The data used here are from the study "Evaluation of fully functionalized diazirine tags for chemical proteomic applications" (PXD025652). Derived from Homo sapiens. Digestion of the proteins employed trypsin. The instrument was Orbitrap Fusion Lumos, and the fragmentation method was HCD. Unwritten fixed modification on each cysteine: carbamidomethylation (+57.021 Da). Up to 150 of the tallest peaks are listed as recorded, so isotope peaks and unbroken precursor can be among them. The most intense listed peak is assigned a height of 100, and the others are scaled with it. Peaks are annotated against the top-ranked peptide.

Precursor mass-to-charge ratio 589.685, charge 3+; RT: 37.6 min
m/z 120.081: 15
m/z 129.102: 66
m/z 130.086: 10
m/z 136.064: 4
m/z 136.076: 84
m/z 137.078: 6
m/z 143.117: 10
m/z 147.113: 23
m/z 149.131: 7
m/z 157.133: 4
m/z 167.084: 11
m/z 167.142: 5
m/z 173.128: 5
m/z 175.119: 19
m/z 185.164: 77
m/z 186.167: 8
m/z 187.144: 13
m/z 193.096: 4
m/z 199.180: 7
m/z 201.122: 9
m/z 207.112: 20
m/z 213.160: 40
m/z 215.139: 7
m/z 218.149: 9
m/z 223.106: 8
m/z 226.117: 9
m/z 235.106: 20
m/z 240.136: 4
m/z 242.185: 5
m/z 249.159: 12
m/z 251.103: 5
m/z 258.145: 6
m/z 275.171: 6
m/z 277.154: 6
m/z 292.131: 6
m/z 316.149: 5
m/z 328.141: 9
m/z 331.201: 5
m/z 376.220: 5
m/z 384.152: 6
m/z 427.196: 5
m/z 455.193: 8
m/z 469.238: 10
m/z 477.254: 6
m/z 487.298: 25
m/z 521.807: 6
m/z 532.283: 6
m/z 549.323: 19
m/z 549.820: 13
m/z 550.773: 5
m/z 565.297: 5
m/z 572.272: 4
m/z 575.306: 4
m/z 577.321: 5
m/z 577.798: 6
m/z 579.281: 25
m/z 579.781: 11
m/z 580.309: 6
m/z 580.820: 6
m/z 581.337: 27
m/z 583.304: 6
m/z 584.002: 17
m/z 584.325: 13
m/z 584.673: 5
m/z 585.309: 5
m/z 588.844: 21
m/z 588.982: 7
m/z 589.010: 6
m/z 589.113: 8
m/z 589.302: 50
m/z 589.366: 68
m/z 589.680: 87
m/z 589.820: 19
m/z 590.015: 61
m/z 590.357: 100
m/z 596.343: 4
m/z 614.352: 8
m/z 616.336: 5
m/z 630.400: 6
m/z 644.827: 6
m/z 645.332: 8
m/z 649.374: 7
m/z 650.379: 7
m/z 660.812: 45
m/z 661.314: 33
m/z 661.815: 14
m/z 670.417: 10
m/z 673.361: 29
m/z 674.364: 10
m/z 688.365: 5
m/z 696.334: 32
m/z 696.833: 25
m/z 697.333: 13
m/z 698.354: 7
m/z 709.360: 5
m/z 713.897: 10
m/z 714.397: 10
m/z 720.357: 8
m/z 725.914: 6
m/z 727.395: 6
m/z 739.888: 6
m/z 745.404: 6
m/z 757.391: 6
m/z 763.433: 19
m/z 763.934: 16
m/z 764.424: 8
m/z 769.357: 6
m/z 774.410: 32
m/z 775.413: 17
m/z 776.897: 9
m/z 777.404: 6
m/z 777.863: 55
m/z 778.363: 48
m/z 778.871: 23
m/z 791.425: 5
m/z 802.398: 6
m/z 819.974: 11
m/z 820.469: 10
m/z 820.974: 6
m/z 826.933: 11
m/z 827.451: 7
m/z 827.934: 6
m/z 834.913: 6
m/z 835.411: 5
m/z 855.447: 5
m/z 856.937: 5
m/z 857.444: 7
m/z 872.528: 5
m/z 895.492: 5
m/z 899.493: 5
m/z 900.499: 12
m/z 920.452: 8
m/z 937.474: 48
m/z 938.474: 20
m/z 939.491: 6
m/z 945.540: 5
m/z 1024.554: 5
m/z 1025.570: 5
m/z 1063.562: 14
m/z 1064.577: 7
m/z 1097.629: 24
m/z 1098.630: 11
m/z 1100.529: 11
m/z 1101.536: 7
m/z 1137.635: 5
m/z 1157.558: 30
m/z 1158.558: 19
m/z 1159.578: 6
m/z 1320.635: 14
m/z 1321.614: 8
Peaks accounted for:
589.68 → prec^3
129.10 → y1-H2O
590.02 → prec^3+i
1097.63 → y10
147.11 → y1
763.43 → y14^2
549.32 → y10^2
584.00 → prec-NH3^3
763.93 → y14^2+i
549.82 → y10^2+i
819.97 → y15^2
1098.63 → y10+i
130.09 → y1-NH3
670.42 → b6
820.47 → y15^2+i
714.40 → y13^2+i
713.90 → y13^2
201.12 → y2-NH3
218.15 → y2
649.37 → y12^2
820.97 → y15^2+2i
630.40 → y6
725.91 → b13^2
1137.64 → b10
872.53 → y8
1024.55 → b9
242.19 → b2
Best match: KLVESLPQEIKANVAK
Match confidence: fairly high
Molecular formula: C79H139N21O24
Calculated monoisotopic mass: 1766.0302 Da
Share of listed intensity explained: 22%
Cleavages seen: 11 of 15
Protein match: Large ribosomal subunit protein bL12m (MRPL12, P52815)
Residues: 163-178
Order not fixed by the main ion series: S5-L6, P7-Q8, K11-N13
Probable co-eluting peptide: VLYAYGYYTGEPSKR (3+, m/z 589.63): y1 175.12, b2 213.16, b3 376.22, y4 487.30, y5 616.34, y6 673.36, y7 774.41, y8 937.47, y9 1100.53, y10 1157.56